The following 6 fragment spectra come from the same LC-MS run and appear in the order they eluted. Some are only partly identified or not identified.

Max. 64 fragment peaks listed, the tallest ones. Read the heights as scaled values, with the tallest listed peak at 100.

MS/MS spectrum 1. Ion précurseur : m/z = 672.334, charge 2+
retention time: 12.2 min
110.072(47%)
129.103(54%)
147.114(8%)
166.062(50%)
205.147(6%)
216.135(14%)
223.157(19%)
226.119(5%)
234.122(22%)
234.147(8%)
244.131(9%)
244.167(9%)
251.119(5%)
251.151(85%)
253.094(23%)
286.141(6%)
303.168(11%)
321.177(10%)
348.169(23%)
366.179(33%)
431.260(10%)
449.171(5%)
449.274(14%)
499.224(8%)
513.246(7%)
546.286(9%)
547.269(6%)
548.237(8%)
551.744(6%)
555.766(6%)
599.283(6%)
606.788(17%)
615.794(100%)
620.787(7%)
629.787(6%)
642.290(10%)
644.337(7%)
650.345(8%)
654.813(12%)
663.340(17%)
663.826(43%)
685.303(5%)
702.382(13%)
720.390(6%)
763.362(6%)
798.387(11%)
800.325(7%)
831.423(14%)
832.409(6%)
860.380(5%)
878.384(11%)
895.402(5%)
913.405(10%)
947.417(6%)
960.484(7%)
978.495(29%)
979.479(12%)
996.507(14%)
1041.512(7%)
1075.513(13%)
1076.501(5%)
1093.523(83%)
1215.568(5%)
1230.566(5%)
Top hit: IHDFEGVD[-18.0106]KSSK
Confidence: 85%
Marked peaks:
- 147.11: y1
- 234.15: y2
- 321.18: y3
- 449.27: y4
- 546.29: y5
- 702.38: y7
- 831.42: y8
- 978.50: y9
- 1093.52: y10
- 547.27: y10++
- 615.79: y11++
- 251.15: b2
- 366.18: b3
- 513.25: b4
- 642.29: b5
- 798.39: b7
- 895.40: b8
- 555.77: b10++
- 599.28: b11++
- 129.10: y1-H2O
- 216.14: y2-H2O
- 303.17: y3-H2O
- 431.26: y4-H2O
- 960.48: y9-H2O
- 1075.51: y10-H2O
- 1076.50: y10-NH3
- 606.79: y11-H2O++
- 348.17: b3-H2O
- 223.16: a2
- 663.83: p-NH3++
- 226.12: int D[-18.0106]K
- 253.09: int HD
- 286.14: int EGV
- 449.17: int DFEG
- 110.07: immonium H

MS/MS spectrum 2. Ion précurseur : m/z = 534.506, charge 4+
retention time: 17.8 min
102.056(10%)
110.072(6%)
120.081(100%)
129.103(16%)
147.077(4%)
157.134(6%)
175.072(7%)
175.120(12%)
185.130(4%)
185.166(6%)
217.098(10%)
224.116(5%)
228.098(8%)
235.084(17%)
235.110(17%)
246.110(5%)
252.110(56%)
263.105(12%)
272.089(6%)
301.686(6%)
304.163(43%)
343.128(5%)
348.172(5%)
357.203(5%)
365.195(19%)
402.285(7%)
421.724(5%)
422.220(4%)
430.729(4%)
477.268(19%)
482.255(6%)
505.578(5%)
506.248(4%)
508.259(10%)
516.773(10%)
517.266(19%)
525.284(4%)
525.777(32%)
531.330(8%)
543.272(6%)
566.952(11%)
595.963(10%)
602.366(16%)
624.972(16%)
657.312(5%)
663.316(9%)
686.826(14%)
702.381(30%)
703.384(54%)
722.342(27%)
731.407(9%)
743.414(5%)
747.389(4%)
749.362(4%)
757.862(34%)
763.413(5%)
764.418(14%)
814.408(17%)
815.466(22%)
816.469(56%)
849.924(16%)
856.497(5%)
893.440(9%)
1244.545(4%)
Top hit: FDSSALAAKD[-18.0106]GDDEEAEKVR
Confidence: 25%
Also possible: FDSSALAAKDGD[-18.0106]DEEAEKVR (25%); FDSSALAAKDGDD[-18.0106]EEAEKVR (25%); FDSSALAAKDGDDE[-18.0106]EAEKVR (10%)
The peaks do not settle the modification site.
Marked peaks under the best match:
- 175.12: y1
- 402.29: y3
- 531.33: y4
- 602.37: y5
- 301.69: y5++
- 731.41: y6
- 430.73: y7++
- 1244.55: y11
- 686.83: y12++
- 722.34: y13++
- 757.86: y14++
- 505.58: y14+++
- 814.41: y15++
- 543.27: y15+++
- 849.92: y16++
- 566.95: y16+++
- 893.44: y17++
- 595.96: y17+++
- 624.97: y18+++
- 663.32: y19+++
- 263.11: b2
- 357.20: y6-H2O++
- 421.72: y7-H2O++
- 422.22: y7-NH3++
- 235.11: a2
- 147.08: int SS-CO
- 157.13: int AL-CO
- 175.07: int SS
- 185.13: int AL
- 228.10: int SSA-H2O
- 246.11: int SSA
- 102.06: immonium E
- 120.08: immonium F

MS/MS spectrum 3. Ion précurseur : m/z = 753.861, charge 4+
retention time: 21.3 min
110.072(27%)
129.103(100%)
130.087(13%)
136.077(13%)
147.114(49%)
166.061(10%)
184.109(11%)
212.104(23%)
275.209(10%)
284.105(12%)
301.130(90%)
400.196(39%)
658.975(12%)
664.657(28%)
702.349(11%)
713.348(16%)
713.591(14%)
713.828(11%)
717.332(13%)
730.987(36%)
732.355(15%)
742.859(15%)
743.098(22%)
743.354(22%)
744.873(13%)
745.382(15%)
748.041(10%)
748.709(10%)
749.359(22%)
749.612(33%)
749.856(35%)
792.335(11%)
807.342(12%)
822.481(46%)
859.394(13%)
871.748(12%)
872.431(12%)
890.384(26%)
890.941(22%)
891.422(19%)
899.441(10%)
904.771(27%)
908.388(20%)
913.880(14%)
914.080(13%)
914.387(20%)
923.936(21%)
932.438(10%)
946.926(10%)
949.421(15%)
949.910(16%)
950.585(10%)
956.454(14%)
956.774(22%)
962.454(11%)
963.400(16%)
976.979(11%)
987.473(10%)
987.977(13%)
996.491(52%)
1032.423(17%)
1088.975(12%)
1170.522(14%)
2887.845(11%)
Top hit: YHVYDETIPNPTDENVHKGVEVYKK + a calcium ion in place of two protons (+37.947 Da) (site open)
Confidence: 90%
Marked peaks:
- 147.11: y1
- 275.21: y2
- 822.48: y7
- 950.59: y8
- 890.94: y15++
- 996.49: y17++
- 664.66: y17+++
- 702.35: y18+++
- 871.75: y22+++
- 904.77: y23+++
- 301.13: b2
- 400.20: b3
- 807.34: b6
- 908.39: b7
- 792.34: b13++
- 913.88: b15++
- 963.40: b16++
- 730.99: b18+++
- 129.10: y1-H2O
- 130.09: y1-NH3
- 987.47: y17-H2O++
- 987.98: y17-NH3++
- 890.38: b7-H2O
- 749.36: p-H2O++++
- 749.61: p-NH3++++
- 184.11: int PN-CO
- 212.10: int PN
- 110.07: immonium H
- 136.08: immonium Y
- 749.86: p-NH3++++ iso1
- 914.39: b15++ iso1

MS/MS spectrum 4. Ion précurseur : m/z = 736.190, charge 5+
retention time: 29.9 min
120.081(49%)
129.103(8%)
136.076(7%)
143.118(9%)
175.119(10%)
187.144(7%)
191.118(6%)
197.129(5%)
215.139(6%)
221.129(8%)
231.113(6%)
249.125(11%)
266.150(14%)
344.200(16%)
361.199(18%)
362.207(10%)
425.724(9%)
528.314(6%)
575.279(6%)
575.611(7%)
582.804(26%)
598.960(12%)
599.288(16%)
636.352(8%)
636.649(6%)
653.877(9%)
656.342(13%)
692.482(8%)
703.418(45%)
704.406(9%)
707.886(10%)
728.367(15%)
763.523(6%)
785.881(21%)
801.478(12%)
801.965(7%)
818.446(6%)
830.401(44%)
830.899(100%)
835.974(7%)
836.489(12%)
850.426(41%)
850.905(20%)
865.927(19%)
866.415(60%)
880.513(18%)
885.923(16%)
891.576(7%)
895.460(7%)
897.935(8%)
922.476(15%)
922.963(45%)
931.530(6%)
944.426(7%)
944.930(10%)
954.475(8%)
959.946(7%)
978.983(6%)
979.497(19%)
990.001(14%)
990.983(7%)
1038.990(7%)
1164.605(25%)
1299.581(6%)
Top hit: VIRPILAQKGDDVPVSAFAEN[+0.9840]GSFPTATAQYEKR
Confidence: 90%
Marked peaks:
- 175.12: y1
- 895.46: y7
- 1164.61: y10
- 582.80: y10++
- 656.34: y11++
- 728.37: y13++
- 785.88: y14++
- 885.92: y16++
- 692.48: b6
- 763.52: b7
- 891.58: b8
- 653.88: b12++
- 703.42: b13++
- 801.48: b15++
- 880.51: b17++
- 636.35: b18+++
- 835.97: b16-H2O++
- 836.49: b16-NH3++
- 120.08: immonium F
- 136.08: immonium Y

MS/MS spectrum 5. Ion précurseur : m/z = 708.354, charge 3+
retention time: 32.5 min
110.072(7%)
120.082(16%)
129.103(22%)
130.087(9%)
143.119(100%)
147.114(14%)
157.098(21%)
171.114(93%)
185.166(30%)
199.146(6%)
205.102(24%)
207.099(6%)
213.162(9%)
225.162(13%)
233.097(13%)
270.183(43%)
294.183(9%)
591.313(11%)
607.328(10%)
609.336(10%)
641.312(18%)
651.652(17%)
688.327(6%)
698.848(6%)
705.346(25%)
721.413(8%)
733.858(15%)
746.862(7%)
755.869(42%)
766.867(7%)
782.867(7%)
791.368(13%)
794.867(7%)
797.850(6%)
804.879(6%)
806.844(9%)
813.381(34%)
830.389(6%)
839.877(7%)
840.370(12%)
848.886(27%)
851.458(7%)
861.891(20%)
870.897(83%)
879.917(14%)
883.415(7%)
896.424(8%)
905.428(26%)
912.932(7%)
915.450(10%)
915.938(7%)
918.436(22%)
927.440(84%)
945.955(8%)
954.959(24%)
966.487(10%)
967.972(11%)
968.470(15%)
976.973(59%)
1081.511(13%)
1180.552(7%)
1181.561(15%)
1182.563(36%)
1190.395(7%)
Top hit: AVVIDDTGAPGVTIANPEAFK, carrying a calcium ion in place of two protons (+37.947 Da) at an undetermined site
Confidence: 90%
Marked peaks:
- 147.11: y1
- 294.18: y2
- 641.31: y12++
- 705.35: y14++
- 755.87: y15++
- 813.38: y16++
- 870.90: y17++
- 976.97: y19++
- 651.65: y19+++
- 171.11: b2
- 270.18: b3
- 129.10: y1-H2O
- 130.09: y1-NH3
- 746.86: y15-H2O++
- 861.89: y17-H2O++
- 918.44: y18-H2O++
- 967.97: y19-H2O++
- 143.12: a2
- 157.10: int GV
- 185.17: int VI-CO
- 199.15: int VV
- 213.16: int VI
- 120.08: immonium F
- 968.47: y19-H2O++ iso1

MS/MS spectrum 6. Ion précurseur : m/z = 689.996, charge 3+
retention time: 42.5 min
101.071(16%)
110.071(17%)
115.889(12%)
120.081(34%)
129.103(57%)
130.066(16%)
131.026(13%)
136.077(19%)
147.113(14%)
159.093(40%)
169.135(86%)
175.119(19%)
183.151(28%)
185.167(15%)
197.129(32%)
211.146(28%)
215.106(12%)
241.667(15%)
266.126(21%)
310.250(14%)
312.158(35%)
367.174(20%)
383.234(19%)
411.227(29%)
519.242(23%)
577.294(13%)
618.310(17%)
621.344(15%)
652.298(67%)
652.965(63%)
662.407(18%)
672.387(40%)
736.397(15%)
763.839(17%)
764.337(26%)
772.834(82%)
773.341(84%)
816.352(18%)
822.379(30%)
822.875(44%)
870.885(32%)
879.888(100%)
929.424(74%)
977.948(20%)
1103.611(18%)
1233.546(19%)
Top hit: LPVDVPVDEMGFIVGGEEK, carrying a calcium ion in place of two protons (+37.947 Da) at an undetermined site
Confidence: 40%
Marked peaks:
- 147.11: y1
- 519.24: y5
- 618.31: y6
- 772.83: y14++
- 822.38: y15++
- 879.89: y16++
- 929.42: y17++
- 977.95: y18++
- 652.30: y18+++
- 211.15: b2
- 129.10: y1-H2O
- 130.07: y2-NH3++
- 763.84: y14-H2O++
- 764.34: y14-NH3++
- 870.89: y16-H2O++
- 183.15: a2
- 312.16: int PVD
- 411.23: int PVDV
- 120.08: immonium F
- 773.34: y14++ iso1
- 822.88: y15++ iso1

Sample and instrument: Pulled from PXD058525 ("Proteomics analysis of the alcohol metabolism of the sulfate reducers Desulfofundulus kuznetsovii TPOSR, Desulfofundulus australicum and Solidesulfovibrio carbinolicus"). Cleaved with trypsin. Instrument = Orbitrap Exploris 480; fragmentation = HCD.